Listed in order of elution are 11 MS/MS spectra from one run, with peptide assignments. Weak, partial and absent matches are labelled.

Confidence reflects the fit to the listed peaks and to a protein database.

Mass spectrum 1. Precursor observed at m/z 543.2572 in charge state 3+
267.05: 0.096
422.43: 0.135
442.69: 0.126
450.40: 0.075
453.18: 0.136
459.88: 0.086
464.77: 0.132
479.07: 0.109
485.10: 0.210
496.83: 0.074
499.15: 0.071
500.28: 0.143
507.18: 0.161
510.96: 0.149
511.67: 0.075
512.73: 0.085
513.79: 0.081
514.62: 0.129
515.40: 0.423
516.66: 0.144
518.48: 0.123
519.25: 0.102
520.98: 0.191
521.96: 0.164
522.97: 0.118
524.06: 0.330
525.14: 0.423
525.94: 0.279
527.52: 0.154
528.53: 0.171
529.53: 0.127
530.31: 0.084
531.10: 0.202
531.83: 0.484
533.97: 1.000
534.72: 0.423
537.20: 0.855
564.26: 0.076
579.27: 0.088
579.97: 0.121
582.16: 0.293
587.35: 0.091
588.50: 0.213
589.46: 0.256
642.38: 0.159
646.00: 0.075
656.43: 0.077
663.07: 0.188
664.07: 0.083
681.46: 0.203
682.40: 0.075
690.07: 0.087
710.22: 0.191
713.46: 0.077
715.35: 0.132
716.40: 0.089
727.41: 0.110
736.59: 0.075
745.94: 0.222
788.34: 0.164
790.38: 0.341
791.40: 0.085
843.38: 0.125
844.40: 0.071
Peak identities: 533.97 b12++, 537.20 precursor-H2O+++, 713.46 b7+
Likeliest peptide: LQGLEDGAGAGPAENAAS
Probability correct: 25%
Alternatives: SHLDEEEEQQKQK, 10%; something else, 65%

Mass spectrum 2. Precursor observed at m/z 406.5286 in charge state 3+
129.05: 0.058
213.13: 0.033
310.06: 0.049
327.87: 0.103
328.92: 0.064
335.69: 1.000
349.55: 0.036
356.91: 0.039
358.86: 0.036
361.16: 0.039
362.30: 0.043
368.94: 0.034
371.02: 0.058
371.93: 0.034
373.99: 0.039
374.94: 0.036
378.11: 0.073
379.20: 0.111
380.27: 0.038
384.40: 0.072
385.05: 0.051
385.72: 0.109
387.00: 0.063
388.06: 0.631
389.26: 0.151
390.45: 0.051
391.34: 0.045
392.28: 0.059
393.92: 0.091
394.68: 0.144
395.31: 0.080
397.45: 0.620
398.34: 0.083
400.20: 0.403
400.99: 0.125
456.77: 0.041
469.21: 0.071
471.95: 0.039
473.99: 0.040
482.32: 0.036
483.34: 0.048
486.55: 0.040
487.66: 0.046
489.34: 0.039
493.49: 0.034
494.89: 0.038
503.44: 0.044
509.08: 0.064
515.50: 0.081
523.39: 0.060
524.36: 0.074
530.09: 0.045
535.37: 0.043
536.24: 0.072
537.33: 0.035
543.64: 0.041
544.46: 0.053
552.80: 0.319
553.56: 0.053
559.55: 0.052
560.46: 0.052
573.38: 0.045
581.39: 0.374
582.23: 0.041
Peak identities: nothing assigned
Likeliest peptide: not identified

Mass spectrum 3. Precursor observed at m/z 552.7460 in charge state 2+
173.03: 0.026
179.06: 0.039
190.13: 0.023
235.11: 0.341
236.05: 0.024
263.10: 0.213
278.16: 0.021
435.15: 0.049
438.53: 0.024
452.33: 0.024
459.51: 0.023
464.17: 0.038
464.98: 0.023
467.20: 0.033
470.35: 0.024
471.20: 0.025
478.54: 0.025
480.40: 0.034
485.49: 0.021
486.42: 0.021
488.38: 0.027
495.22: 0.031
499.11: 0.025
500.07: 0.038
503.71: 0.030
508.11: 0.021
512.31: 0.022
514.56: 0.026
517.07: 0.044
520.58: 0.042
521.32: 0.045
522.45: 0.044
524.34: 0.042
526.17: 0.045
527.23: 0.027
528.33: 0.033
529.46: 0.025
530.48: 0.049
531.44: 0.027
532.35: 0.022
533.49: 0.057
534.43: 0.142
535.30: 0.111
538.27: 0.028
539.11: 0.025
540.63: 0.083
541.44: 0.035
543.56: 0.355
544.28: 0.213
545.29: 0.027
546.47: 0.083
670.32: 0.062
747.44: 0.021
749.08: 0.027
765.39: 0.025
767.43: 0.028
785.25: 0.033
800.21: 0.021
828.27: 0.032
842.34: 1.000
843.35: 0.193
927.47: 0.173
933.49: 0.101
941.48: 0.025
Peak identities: nothing assigned
Likeliest peptide: no confident match

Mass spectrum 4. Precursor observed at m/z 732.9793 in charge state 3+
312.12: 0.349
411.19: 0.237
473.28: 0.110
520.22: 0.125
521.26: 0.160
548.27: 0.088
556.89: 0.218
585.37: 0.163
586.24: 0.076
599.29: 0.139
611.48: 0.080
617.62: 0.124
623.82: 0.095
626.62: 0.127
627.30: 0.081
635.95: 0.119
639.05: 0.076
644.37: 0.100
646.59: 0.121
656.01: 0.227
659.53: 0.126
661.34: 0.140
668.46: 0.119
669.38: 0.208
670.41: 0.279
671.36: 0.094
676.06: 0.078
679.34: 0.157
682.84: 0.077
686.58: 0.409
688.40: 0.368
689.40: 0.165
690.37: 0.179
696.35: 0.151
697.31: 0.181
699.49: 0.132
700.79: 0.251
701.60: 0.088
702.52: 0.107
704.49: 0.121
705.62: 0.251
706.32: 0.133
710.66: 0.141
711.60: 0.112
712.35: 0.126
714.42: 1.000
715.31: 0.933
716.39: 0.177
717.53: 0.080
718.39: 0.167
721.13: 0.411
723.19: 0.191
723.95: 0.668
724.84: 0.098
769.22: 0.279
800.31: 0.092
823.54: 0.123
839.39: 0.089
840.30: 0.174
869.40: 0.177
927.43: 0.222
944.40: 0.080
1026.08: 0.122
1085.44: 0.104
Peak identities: nothing assigned
Likeliest peptide: no peptide assigned

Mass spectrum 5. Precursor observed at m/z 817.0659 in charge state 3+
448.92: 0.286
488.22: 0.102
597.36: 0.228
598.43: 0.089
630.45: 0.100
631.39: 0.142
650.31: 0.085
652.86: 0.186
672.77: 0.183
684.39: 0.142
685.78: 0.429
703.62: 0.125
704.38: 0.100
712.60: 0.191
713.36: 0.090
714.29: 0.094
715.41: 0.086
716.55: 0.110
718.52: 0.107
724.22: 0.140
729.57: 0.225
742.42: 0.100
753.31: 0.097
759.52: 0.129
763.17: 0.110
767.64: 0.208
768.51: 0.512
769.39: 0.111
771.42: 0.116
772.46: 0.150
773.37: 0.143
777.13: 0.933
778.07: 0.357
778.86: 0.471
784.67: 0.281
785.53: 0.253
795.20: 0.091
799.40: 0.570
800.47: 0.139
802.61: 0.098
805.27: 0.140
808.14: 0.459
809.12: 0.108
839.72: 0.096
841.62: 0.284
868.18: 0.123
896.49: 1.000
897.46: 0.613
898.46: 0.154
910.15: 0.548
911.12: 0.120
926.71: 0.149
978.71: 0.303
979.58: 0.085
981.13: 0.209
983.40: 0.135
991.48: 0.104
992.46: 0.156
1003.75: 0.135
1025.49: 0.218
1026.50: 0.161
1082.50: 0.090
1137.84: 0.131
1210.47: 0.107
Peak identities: 448.92 y7++, 714.29 b8+, 841.62 b17++, 896.49 y7+, 897.46 y7+ 13C, 1025.49 y8+, 1026.50 y8+ 13C
Likeliest peptide: SSPSGPSNPSNPSVEEKLEHLEK
Probability correct: 45%
Alternatives: something else, 55%

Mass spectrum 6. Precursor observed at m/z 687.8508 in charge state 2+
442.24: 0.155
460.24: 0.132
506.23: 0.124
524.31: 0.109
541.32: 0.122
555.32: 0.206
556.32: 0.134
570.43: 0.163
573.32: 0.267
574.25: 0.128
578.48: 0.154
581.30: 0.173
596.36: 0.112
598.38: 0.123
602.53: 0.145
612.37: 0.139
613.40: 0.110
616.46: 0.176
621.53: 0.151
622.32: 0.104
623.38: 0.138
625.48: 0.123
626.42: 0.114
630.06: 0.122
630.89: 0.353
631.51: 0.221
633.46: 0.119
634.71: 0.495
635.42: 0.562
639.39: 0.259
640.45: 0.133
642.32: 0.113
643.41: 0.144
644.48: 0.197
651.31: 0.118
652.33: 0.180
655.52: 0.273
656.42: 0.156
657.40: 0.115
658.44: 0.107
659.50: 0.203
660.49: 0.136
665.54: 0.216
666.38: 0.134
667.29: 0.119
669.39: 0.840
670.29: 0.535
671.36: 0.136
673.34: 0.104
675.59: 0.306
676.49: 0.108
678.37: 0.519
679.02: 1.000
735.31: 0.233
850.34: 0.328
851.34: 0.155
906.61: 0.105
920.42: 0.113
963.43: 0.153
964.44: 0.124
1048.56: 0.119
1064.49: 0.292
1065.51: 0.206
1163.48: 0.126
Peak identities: nothing assigned
Likeliest peptide: unidentified

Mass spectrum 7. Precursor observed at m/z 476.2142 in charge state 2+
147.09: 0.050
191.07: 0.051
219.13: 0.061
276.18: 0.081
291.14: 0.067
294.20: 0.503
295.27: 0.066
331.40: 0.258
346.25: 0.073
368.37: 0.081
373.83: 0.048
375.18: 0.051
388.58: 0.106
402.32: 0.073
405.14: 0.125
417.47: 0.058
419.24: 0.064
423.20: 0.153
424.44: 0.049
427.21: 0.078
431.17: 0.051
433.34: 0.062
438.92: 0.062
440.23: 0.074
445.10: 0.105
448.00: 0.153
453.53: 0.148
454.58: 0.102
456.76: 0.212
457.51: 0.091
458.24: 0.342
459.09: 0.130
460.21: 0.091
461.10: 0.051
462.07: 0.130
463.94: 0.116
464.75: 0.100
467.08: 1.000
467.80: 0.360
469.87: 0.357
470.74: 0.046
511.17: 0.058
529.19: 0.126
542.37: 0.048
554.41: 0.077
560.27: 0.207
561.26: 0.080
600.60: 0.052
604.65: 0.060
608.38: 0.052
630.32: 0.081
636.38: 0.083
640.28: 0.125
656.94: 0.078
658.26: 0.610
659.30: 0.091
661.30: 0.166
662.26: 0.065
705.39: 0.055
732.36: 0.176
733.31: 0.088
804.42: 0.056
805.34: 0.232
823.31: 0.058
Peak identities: nothing assigned
Likeliest peptide: no reliable match

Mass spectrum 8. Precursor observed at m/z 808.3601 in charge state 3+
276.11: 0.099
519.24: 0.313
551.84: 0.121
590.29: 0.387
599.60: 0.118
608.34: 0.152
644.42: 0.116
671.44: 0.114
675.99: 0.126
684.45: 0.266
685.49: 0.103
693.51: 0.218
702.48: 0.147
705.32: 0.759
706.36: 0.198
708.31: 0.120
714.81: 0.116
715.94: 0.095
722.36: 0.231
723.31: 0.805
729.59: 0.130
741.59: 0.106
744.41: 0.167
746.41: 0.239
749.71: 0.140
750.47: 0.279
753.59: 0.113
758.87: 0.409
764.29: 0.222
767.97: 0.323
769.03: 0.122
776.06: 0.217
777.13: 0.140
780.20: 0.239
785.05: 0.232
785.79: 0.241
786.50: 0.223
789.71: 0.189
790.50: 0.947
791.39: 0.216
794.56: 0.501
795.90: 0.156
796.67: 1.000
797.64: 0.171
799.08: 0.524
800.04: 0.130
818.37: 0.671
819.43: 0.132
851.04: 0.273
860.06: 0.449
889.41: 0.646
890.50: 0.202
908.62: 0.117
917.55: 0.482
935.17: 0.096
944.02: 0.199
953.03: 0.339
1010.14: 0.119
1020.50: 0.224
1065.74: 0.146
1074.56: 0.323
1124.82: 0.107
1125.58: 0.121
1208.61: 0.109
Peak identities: 276.11 b2+ or y2+, 519.24 y4+, 551.84 b10++, 590.29 y5+, 608.34 b11++, 693.51 b13-H2O++, 702.48 b13++, 705.32 y6+, 706.36 y6+ 13C, 758.87 b14-H2O++, 767.97 b14++, 794.56 b15-H2O++, 818.37 y7+, 819.43 y7+ 13C, 851.04 b16-H2O++, 860.06 b16++, 889.41 y8+, 890.50 y8+ 13C, 908.62 b17-H2O++, 917.55 b17++, 944.02 b18-H2O++, 953.03 b18++, 1010.14 b19++, 1020.50 y9+, 1074.56 b20++ or y20++, 1208.61 y11+
Likeliest peptide: QFTGC(cam)HGNAEISTMALDANETR
Probability correct: 99%

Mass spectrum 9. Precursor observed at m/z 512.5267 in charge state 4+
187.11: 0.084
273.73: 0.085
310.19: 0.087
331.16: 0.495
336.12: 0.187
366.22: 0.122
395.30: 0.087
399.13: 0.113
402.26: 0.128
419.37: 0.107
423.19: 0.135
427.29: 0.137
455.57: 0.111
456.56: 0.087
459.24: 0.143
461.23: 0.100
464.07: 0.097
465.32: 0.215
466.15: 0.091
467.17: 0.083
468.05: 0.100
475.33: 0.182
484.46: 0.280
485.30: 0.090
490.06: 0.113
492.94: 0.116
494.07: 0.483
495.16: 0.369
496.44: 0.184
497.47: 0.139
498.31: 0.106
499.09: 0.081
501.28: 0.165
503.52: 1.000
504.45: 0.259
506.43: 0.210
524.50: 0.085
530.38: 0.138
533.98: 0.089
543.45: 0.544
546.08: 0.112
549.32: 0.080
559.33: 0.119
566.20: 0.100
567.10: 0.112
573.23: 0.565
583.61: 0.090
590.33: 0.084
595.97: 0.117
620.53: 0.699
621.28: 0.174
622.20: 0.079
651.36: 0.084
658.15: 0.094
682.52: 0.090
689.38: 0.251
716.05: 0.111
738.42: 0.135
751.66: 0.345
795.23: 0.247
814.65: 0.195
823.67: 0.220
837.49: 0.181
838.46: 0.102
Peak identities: nothing assigned
Likeliest peptide: no reliable match

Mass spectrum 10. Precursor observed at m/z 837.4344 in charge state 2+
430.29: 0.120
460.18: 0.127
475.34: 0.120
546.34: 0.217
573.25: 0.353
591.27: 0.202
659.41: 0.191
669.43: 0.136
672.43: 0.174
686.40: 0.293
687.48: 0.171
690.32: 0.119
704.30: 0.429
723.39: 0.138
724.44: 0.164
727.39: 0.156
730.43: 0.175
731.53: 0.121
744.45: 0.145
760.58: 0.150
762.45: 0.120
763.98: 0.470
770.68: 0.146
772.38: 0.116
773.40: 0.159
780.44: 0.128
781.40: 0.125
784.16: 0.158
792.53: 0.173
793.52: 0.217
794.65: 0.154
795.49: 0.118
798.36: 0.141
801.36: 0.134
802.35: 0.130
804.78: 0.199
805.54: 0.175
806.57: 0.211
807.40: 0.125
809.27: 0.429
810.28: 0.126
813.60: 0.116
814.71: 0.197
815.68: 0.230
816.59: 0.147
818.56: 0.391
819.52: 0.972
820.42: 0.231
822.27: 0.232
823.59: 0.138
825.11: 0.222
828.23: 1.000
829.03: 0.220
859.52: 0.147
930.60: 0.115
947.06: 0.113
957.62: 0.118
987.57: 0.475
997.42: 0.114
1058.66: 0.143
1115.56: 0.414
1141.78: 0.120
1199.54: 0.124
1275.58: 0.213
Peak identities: nothing assigned
Likeliest peptide: unknown

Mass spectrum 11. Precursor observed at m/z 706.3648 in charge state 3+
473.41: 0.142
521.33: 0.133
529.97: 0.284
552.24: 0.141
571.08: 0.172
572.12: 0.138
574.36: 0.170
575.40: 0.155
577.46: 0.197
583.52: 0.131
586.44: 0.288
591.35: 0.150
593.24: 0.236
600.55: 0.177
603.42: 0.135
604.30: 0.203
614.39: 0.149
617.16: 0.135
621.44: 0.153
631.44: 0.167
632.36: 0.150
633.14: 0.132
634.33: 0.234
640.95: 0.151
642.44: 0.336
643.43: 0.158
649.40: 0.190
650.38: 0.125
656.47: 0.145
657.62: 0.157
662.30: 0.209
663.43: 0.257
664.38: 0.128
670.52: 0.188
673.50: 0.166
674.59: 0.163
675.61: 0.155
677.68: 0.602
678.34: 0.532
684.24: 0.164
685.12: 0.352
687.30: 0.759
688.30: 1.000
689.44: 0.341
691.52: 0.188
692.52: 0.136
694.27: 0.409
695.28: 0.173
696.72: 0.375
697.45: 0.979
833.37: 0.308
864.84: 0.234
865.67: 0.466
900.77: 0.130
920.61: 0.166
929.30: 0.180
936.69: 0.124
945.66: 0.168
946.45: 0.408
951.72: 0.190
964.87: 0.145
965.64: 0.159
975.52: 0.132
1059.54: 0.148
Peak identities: nothing assigned
Likeliest peptide: unknown

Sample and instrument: The spectra come from Orbitrap Fusion ETD, and fragmentation was by CID. Fragment m/z values are accurate only to about 0.5. These are synthetic peptides, not a digest.